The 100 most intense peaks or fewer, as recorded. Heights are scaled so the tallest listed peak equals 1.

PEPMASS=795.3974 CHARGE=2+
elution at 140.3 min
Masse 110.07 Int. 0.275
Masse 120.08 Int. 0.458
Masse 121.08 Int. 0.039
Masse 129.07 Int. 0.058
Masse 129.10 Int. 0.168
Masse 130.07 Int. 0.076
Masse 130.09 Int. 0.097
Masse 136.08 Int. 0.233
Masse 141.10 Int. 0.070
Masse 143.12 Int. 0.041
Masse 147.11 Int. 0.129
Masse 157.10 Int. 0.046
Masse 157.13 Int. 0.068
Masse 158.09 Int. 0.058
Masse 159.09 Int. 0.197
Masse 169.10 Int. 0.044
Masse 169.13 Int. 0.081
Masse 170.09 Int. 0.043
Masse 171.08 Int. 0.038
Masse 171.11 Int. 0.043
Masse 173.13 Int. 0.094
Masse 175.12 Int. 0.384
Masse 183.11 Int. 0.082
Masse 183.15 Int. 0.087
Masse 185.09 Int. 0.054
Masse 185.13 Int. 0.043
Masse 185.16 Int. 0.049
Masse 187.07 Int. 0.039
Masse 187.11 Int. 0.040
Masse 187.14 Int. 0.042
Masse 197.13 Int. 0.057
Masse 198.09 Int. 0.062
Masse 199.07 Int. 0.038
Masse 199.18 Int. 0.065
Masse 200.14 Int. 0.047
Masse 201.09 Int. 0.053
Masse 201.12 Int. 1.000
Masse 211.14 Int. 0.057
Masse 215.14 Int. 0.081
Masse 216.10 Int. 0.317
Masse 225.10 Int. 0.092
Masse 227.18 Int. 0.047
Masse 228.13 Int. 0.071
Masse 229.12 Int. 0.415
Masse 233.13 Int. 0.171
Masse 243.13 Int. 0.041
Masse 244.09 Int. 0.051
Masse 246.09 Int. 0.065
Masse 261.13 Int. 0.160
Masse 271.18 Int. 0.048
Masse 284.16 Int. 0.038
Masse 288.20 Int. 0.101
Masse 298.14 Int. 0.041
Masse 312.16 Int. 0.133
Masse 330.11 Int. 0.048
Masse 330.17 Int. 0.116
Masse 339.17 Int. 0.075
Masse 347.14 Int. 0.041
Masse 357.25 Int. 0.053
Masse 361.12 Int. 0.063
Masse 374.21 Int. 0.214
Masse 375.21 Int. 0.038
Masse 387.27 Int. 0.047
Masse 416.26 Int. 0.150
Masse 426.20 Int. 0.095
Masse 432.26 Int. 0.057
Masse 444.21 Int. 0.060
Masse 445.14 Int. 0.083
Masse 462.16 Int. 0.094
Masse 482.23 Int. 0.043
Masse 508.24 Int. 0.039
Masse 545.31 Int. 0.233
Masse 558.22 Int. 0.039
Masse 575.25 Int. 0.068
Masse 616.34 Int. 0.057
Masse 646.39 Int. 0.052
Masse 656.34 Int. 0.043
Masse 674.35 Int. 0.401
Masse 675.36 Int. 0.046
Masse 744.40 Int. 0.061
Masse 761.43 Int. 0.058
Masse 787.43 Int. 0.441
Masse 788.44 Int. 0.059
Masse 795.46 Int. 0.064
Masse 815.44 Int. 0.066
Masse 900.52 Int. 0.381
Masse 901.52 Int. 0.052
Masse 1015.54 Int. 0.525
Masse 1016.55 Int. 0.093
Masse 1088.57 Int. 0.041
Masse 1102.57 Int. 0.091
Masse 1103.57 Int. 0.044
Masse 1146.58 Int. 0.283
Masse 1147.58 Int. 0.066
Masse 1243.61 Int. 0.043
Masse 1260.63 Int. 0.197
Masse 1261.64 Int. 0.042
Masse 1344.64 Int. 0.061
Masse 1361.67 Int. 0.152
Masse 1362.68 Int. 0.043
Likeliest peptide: DITNMDLLEEQIR (confident)
Mods: none | Elemental formula: C66H112N18O25S | Explained intensity: 58% | Organism: Caenorhabditis elegans | Observed mass: 1588.780 Da
Peak identities: 201.12 is a2; 1015.54 is y8; 787.43 is y6; 229.12 is b2; 674.35 is y5; 175.12 is y1; 900.52 is y7; 216.10 is int(TN); 1146.58 is y9; 545.31 is y4; 1260.63 is y10; 1361.67 is y11; 416.26 is y3; 312.16 is b3-H2O; 330.17 is b3; 288.20 is y2; 426.20 is b4-H2O; 462.16 is int(TNMD); 1016.55 is y8 M+1; 215.14 is int(IT); 575.25 is b5; 246.09 is int(NM); 199.18 is int(LL-CO); 361.12 is int(NMD); 198.09 is int(TN-H2O); 1344.64 is y11-NH3; 444.21 is b4; 788.44 is y6 M+1; 158.09 is y1-NH3; 197.13 is int(IT-H2O); 901.52 is y7 M+1; 271.18 is y2-NH3; 227.18 is int(LL); 675.36 is y5 M+1; 1243.61 is y10-NH3; 656.34 is y5-H2O; 1362.68 is y11 M+1; 187.14 is int(IT-CO); 1261.64 is y10 M+1; 558.22 is b5-NH3

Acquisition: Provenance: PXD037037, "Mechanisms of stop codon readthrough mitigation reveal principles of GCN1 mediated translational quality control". Species listed for the study: Caenorhabditis elegans and Homo sapiens. The peptides result from digestion with trypsin. Instrument used: Q Exactive HF. Fragmentation used: HCD.